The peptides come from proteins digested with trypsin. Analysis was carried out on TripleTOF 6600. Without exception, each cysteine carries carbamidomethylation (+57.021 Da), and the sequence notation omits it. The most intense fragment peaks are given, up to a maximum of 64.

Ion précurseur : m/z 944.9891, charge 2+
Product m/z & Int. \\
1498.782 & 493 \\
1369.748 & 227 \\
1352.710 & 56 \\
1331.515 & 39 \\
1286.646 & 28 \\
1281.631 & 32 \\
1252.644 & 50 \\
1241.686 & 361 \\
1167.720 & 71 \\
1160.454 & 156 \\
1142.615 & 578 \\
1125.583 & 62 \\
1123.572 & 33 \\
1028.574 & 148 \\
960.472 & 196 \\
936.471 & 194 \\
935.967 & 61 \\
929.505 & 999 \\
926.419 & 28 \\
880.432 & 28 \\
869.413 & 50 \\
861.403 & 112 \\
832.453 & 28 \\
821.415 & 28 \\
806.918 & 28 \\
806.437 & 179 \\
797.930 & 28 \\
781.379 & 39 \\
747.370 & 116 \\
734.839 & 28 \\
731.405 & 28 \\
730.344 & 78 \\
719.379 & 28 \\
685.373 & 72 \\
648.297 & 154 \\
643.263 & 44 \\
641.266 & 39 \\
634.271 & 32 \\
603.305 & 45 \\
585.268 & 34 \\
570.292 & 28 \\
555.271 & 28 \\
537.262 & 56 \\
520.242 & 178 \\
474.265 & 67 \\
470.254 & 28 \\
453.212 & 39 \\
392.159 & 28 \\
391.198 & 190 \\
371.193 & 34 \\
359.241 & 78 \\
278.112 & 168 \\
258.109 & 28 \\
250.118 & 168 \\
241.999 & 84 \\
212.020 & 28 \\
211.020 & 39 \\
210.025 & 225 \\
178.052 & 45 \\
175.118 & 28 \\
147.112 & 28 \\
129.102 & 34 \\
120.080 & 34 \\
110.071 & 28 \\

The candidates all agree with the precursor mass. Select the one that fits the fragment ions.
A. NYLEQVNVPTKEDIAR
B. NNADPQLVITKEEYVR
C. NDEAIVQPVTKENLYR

A, NYLEQVNVPTKEDIAR.

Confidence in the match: firm
Fragment ions:
  175.118 y1
  250.118 a2
  258.109 internal EQ
  278.112 b2
  359.241 y3
  371.193 internal LEQ
  391.198 b3
  474.265 y4
  520.242 b4
  603.305 y5
  648.297 b5
  685.373 y12^2
  730.344 b6-17
  731.405 y6
  747.370 b6
  797.930 y14-17^2
  806.437 y14^2
  832.453 y7
  861.403 b7
  929.505 y8
  936.471 p-17^2
  960.472 b8
  1028.574 y9
  1125.583 y10-17
  1142.615 y10
  1241.686 y11
  1352.710 y12-17
  1369.748 y12
  1498.782 y13